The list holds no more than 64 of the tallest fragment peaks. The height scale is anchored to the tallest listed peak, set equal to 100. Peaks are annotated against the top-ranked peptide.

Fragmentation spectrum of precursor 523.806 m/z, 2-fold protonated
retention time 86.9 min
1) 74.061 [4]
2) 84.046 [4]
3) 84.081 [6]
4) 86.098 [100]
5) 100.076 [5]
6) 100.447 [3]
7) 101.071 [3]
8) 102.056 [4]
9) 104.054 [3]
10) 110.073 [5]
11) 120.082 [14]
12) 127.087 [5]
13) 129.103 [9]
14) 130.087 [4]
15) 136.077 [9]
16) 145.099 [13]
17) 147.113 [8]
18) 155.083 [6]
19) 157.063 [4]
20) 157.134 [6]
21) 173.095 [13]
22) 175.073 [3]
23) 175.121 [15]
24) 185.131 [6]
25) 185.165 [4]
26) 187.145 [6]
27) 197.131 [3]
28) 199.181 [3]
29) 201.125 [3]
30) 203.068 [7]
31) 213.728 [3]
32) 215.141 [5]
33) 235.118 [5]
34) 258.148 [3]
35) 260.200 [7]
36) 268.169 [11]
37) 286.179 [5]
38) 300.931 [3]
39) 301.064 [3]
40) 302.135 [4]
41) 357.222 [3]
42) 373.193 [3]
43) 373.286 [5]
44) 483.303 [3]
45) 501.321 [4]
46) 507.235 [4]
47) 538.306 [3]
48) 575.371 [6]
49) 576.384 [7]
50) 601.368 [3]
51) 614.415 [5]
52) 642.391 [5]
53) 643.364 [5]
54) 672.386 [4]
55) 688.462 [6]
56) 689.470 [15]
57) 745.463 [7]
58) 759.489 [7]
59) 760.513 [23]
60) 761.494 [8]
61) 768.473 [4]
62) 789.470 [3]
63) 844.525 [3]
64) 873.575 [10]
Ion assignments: immonium Q-NH3 84.046; immonium K-NH3 84.081; immonium L/I 86.098; immonium Q 101.071; immonium M 104.054; y1-H2O 129.103; y1-NH3 130.087; y1 147.113; a2 175.073; b2 203.068; y2 260.200; b3 302.135; int. MQL 373.193; y3 373.286; y5 614.415; y6 745.463; y7 844.525
Top hit: SDVMQLLLK [0.80]

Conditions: The sample material stems from Homo sapiens. Recorded for this sample: strain: HK-2; material: cells. The peptides result from digestion with trypsin. Mass spectrometer Q Exactive, fragmentation HCD.